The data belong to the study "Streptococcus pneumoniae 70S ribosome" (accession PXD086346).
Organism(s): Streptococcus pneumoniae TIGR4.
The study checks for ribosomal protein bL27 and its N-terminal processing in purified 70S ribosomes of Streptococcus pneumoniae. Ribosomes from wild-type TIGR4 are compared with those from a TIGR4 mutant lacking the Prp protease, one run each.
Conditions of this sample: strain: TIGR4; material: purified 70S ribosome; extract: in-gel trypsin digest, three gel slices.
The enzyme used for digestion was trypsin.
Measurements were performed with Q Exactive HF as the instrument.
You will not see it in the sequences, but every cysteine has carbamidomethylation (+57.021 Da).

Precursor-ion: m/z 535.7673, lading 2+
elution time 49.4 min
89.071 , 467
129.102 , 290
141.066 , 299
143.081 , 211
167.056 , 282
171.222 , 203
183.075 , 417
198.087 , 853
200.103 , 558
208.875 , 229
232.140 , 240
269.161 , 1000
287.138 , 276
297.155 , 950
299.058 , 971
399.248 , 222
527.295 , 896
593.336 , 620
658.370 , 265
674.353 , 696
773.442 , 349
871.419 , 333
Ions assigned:
593.336 → y5
871.419 → y7 +YD
200.103 → b2 +AQ
183.075 → b2-NH3
Proposed peptide: AQYDFVTAR
Confidence in the match: 0.90
Monoisotopic mass: 1069.5193 Da
Mass error: +0.7 ppm
Backbone bonds with an ion: 2 of 8
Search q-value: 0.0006
From protein: Ribosomal RNA small subunit methyltransferase G (rsmG, Q97QD4)
Observed mass: 1069.520 Da
Stretches of unproven order: A1-Q2, Y3-D4, F5-R9